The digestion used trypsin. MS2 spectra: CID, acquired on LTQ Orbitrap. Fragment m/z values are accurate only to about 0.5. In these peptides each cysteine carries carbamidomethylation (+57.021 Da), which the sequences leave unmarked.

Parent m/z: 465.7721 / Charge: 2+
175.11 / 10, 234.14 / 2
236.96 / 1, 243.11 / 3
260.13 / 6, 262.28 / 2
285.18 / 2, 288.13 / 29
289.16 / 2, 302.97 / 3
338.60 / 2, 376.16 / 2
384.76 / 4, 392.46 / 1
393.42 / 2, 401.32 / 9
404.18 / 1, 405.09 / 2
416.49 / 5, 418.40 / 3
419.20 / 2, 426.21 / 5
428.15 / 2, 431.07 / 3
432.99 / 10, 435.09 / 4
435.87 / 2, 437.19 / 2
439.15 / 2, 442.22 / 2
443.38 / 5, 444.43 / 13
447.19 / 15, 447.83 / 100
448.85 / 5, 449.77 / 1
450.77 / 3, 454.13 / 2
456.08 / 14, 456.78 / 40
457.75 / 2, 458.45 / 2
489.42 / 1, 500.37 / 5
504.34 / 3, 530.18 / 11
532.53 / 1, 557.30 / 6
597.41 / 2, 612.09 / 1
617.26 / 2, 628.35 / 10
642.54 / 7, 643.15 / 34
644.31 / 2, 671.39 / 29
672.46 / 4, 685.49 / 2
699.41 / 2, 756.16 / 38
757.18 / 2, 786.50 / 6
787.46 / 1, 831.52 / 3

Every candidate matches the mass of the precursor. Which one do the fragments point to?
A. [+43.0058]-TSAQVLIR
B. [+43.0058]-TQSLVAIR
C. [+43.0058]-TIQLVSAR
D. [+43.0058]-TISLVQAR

A, i.e. [+43.0058]-TSAQVLIR. Tally of matched b and y ions: 13 for A, 7 for B, 5 for C and 8 for D.

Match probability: 90%
Peak labels: y1 175.11 | y2 288.13 | b3 302.97 | y3 401.32 | b4 431.07 | p-H2O 2+ 456.78 | y4 500.37 | b5 530.18 | y5 628.35 | b6 643.15 | b6 13C 644.31 | b7 756.16 | b7 13C 757.18 | y7 786.50 | y7 13C 787.46